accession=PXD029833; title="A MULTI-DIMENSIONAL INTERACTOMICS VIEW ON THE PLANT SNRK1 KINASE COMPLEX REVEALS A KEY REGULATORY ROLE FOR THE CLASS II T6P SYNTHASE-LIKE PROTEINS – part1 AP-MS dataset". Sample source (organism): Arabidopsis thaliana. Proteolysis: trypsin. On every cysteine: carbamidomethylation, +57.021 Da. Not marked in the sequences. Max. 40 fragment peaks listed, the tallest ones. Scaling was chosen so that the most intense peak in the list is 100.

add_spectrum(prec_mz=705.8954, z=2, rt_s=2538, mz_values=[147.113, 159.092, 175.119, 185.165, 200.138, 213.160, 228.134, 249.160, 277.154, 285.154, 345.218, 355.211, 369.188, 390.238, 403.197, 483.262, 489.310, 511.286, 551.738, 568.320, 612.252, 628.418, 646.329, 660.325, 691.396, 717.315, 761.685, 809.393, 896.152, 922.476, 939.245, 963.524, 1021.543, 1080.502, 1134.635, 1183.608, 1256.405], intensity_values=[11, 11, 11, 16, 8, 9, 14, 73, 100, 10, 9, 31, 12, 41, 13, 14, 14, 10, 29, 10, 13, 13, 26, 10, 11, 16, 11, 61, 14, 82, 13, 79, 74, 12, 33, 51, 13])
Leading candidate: YLIVLYYQHAK (confidence 99%)
Elemental formula: C70H103N15O16; Monoisotopic mass: 1409.7707 Da; Error: +3.9 ppm; Matched intensity: 62%; Protein's organism: Arabidopsis thaliana
Interpreted peaks:
277.154: b2
922.476: y7
1021.543: y8
249.160: a2
809.393: y6
390.238: b3
1134.635: y9
355.211: y3
646.329: y5
185.165: int(IV-CO)
483.262: y4
489.310: b4
147.113: y1
511.286: y8²⁺
213.160: int(IV)
200.138: y2-H2O